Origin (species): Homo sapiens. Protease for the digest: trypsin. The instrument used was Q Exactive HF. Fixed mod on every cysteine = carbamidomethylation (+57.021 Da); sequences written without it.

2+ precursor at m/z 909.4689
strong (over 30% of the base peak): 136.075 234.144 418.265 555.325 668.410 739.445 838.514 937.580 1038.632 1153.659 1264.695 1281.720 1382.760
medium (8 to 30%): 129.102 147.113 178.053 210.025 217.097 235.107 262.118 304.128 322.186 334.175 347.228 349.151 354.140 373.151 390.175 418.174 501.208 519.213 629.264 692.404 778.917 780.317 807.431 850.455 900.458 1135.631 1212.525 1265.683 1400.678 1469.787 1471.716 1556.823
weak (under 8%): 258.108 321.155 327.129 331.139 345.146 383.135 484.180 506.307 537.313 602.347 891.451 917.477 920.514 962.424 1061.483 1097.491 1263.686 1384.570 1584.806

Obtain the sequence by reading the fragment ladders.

For the precursor at m/z 909.4689 in charge state 2+, the neutral mass is 1816.923 Da.

y series, read from the C-terminus, beginning at water plus a proton (19.018):
y1 147.113: +128.095 = K
y2 234.144: +87.031 = S
y3 347.228: +113.084 = L/I
y4 418.265: +71.037 = A
y5 555.325: +137.060 = H
y6 668.410: +113.085 = L/I
y7 739.445: +71.035 = A
y8 838.514: +99.069 = V
y9 937.580: +99.066 = V
y10 1038.632: +101.052 = T
y11 1153.659: +115.027 = D
y12 1281.720: +128.061 = Q
y13 1382.760: +101.040 = T
y14 1469.787: +87.027 = S
y15 1556.823: +87.036 = S
Spacing between the final y ion and MH+: 261.11 = a gap that could be F + N

b ladder (N-terminus first), start = proton (1.007):
b(n) 262.118: +261.111 = a gap that could be F + N
b(n) 349.151: +87.033 = S
b(n) 780.317: +431.166 = a gap, not read here
b(n) 1400.678: +620.361 = a gap, not read here
b(n) 1471.716: +71.038 = A
b(n) 1584.806: +113.090 = L/I
From the last b ion up to MH+ less water: 215.11 = a gap that could be K + S

Result: <261.111>SSTQDTVVALHALSK, incomplete where a mass is shown. L = Leu or Ile.

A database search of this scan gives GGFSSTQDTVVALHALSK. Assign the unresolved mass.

GGF accounts for the 261.111 gap (calc. 261.111).
Whole peptide: calculated 1816.932 Da, measured 1816.923.

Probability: 0.99
Ion assignments: {"y1": 147.11, "y2": 234.14, "y3": 347.23, "y4": 418.27, "y5": 555.33, "y6": 668.41, "y7": 739.45, "y8": 838.51, "y9": 937.58, "y10": 1038.63, "y11": 1153.66, "y12": 1281.72, "y13": 1382.76, "y14": 1469.79, "y15": 1556.82, "y15++": 778.92, "b3": 262.12, "b4": 349.15, "b8": 780.32, "b14": 1400.68, "b15": 1471.72, "b16": 1584.81, "y1-H2O": 129.10, "y5-H2O": 537.31, "y12-NH3": 1264.70, "b4-H2O": 331.14, "b5-H2O": 418.17, "b6-H2O": 519.21, "b10-H2O": 962.42, "b11-H2O": 1061.48, "a4": 321.16, "prec-H2O++": 900.46, "FS-H2O internal": 217.10, "FS internal": 235.11, "ALH internal": 322.19}